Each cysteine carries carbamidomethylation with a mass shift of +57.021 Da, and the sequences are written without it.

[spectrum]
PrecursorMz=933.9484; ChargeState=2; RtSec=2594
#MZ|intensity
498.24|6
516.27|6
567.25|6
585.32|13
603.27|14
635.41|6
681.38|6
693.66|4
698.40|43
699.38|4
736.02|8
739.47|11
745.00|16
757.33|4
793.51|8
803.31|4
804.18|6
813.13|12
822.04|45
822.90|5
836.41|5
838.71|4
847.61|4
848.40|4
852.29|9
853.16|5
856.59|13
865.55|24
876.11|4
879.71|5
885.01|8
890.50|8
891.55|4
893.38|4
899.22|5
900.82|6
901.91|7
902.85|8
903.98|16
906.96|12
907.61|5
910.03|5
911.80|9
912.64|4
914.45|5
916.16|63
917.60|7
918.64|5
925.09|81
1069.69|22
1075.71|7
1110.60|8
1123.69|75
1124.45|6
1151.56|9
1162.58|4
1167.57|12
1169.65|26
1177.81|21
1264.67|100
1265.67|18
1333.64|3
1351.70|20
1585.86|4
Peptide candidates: {"HSGPHSPGPVTDQFTFR": "confident"}
Modified residues: none
Calculated monoisotopic mass: 1865.8809 Da
Share of listed intensity explained: 57%
Organism: Homo sapiens
Residues the ladder does not order: P9-V10, T11-D12, Q13-R17
Ion assignments: y5 = 698.40, y7 = 914.45, y9 = 1110.60, y10 = 1167.57, y11 = 1264.67, y12 = 1351.70, y13^2+ = 745.00, y14 = 1585.86, y14^2+ = 793.51, y15^2+ = 822.04, y16^2+ = 865.55, b5 = 516.27, b6 = 603.27, b8 = 757.33, b12 = 1169.65, y5-NH3 = 681.38, y12-H2O = 1333.64, y15-H2O^2+ = 813.13, y16-H2O^2+ = 856.59, b5-H2O = 498.24, b6-H2O = 585.32, b8-H2O = 739.47, b9-H2O = 836.41, b12-H2O = 1151.56, precursor-H2O^2+ = 925.09, y5 isotope = 699.38, y11 isotope = 1265.67

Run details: Organism: Homo sapiens. Recorded for this sample: method: Orbitrap Fusion Lumos, trypsin digest, CID. The peptides result from digestion with trypsin. Method used for fragmentation: CID. Fragment masses are of low resolution, good to about 0.5 m/z.